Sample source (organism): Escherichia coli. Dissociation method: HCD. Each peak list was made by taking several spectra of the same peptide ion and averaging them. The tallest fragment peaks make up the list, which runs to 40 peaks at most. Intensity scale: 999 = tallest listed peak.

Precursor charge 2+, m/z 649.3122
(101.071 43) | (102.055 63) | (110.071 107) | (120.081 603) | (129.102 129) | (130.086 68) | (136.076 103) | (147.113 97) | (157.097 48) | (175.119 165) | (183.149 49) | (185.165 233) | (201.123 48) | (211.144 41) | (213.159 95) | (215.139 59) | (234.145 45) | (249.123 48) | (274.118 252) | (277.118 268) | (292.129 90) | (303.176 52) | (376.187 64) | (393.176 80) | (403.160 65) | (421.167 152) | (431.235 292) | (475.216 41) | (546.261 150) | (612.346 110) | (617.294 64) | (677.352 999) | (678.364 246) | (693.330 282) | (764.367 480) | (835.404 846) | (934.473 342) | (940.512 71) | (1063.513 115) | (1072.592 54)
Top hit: SFEVAAFDQGAR
ID confidence: secure, 99%
Alternatives: none close
Monoisotopic mass: 1296.6099 Da; Matched intensity: 53%; Protein: Ornithine carbamoyltransferase subunit F (argF, P06960); Residues: 62-73; Order not fixed by the main ion series: S1-F2, G10-A11
Fragment ions: y1 = 175.119; y3 = 303.176; y4 = 431.235; y5 = 546.261; y6 = 693.330; y7 = 764.367; y8 = 835.404; y9 = 934.473; y10 = 1063.513; FE-CO internal = 249.123; FE internal = 277.118; FEV internal = 376.187; immonium Q = 101.071; immonium E = 102.055; immonium F = 120.081